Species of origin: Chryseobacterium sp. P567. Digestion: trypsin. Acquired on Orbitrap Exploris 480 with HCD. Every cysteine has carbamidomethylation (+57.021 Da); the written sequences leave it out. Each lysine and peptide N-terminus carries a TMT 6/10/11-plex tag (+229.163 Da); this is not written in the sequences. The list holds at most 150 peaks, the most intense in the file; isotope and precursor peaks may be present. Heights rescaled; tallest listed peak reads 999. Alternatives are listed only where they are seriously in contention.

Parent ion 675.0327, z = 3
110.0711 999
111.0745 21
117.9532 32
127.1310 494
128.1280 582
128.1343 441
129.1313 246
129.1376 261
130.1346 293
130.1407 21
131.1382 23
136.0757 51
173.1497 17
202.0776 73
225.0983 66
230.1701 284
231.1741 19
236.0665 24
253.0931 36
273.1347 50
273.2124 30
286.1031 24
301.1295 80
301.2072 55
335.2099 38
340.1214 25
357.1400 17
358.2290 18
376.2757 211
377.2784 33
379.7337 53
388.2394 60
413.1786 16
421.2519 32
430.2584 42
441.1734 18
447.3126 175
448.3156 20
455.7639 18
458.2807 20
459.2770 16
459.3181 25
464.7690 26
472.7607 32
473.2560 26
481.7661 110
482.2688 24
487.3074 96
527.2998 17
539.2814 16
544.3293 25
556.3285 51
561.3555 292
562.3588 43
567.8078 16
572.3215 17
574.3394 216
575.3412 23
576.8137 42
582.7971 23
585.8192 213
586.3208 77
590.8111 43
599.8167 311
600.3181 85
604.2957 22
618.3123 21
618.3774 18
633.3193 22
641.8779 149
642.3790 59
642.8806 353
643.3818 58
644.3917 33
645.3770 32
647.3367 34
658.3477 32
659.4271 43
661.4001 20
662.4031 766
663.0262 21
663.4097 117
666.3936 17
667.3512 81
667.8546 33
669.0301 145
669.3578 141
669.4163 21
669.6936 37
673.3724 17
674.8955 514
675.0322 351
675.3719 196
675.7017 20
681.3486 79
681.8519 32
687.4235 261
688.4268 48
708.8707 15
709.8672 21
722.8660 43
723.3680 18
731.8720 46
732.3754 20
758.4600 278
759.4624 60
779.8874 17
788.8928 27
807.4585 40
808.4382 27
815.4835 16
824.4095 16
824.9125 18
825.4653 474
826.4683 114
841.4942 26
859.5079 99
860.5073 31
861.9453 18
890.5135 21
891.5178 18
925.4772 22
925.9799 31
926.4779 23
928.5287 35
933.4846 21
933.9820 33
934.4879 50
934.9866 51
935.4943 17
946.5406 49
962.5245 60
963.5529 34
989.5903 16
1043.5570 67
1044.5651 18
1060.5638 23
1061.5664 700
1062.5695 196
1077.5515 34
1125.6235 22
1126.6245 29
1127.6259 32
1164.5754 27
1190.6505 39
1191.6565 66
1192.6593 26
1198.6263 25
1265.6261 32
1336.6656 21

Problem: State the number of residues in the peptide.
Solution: Its length is 15 residues.

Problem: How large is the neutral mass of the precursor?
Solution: 2022.076 Da, i.e. (m/z − 1.00728) × 3.

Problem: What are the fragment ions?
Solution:
y1 +K	376.2757
y2 +A	447.3126
y3 +N	561.3555
y4 +T	662.4031
y5 +Y	825.4653
y6 +H	962.5245
y6++	481.7661
y7 +D	1077.5515
y7++	539.2814
y8 +S	1164.5754
y8++	582.7971
y9 +T	1265.6261
y9++	633.3193
y10 +A	1336.6656
y14++	861.9453
b1 +A	301.2072
b2 +S	388.2394
b3 +V	487.3074
b4 +S	574.3394
b5 +L	687.4235
b6 +A	758.4600
b7 +T	859.5079
b8 +S	946.5406
b9 +D	1061.5664
b10 +H	1198.6263
b10++	599.8167
b11++ +Y	681.3486
b12++ +T	731.8720
b13++ +N	788.8928
b14++ +A	824.4095
y3-NH3	544.3293
y4-H2O	644.3917
y4-NH3	645.3770
y5-H2O	807.4585
y5-NH3	808.4382
y6-H2O++	472.7607
y6-NH3++	473.2560
b4-H2O	556.3285
b5-H2O	669.4163
b7-H2O	841.4942
b8-H2O	928.5287
b9-H2O	1043.5570
b10-H2O++	590.8111
b12-H2O++	722.8660
b13-H2O++	779.8874
a1	273.2124
a5	659.4271
parent-H2O+++	669.0301
parent+++	675.0322
DH-CO internal	225.0983
DH internal	253.0931
HY-CO internal	273.1347
HY internal	301.1295
TSDH internal	441.1734
imm H	110.0711
imm Y	136.0757
whole tag	230.1701
tag reporter	127.1310
tag reporter	128.1280
tag reporter	128.1343
tag reporter	129.1313
tag reporter	129.1376
tag reporter	130.1346
tag reporter	130.1407
tag reporter	131.1382
imm H 13C	111.0745
whole tag 13C	231.1741
y1 13C	377.2784
y2 13C	448.3156
y6++ 13C	482.2688
y3 13C	562.3588
b4 13C	575.3412
b10++ 13C	600.3181
y4 13C	663.4097
parent+++ 13C	675.3719
parent+++ 13C2	675.7017
b11++ 13C	681.8519
b5 13C	688.4268
b12-H2O++ 13C	723.3680
b12++ 13C	732.3754
b6 13C	759.4624
b14++ 13C	824.9125
y5 13C	826.4683
b7 13C	860.5073
b9-H2O 13C	1044.5651
b9 13C	1062.5695

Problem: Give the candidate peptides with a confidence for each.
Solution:
  ASVSLATSDHYTNAK | 0.99

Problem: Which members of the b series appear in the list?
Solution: b1, b2, b3, b4, b5, b6, b7, b8, b9, b10, b11, b12, b13 and b14.

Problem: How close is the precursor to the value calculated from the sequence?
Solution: The mass error is -1.2 ppm, as the calculated m/z is 675.0335.

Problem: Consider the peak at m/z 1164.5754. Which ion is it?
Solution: That's y8 at m/z 1164.5754, in other words the last 8 residues (SDHYTNAK), charge 1+.